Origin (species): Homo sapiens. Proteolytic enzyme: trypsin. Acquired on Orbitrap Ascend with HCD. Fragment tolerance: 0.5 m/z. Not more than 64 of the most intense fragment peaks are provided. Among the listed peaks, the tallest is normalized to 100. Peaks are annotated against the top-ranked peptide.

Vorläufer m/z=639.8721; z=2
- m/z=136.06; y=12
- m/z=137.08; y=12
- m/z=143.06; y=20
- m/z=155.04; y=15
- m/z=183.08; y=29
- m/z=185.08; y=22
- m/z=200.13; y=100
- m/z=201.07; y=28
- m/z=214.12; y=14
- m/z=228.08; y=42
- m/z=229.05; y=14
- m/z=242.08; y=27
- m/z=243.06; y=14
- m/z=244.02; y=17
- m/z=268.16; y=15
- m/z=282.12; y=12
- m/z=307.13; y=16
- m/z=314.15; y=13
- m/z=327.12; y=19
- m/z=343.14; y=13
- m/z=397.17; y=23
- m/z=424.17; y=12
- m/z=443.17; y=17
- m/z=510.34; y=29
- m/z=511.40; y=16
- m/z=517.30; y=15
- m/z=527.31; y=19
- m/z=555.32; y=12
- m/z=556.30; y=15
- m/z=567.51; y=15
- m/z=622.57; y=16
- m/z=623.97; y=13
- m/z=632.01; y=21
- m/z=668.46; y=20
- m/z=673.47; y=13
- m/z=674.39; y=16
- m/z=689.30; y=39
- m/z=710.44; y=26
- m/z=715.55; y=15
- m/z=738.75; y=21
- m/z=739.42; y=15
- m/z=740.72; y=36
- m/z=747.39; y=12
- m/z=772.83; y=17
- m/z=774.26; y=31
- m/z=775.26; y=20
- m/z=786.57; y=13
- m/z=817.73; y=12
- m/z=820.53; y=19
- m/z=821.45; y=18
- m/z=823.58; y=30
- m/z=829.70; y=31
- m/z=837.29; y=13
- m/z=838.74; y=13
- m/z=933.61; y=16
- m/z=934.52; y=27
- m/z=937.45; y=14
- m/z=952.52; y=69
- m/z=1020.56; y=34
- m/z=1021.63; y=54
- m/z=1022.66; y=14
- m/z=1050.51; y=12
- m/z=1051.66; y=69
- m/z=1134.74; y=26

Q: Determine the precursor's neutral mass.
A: The value is 1277.730 Da, the product of (m/z − 1.00728) and 2.

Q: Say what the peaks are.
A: y1 +K[+8.0142] 155.04; y2 +L 268.16; y3 +E 397.17; y4 +L 510.34; y6 +AE 710.44; y7 +L 823.58; y8 +E 952.52; y9 +V 1051.66; b2 +NL 228.08; b3 +V 327.12; y8-H2O 934.52; a2 200.13

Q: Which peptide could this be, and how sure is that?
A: NLVELAELELK[+8.0142] (prob. 99%)

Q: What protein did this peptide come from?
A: Sorting nexin-6 (SNX6, Q9UNH7), residues 376 to 386.

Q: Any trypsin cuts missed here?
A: None were missed.

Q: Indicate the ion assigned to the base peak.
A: m/z 200.13, ion a2, the first 2 residues (NL), charge 1+, minus CO.

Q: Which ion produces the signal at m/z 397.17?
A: The peak at m/z 397.17 is assigned to y3, which represents the last 3 residues (ELK), charge 1+.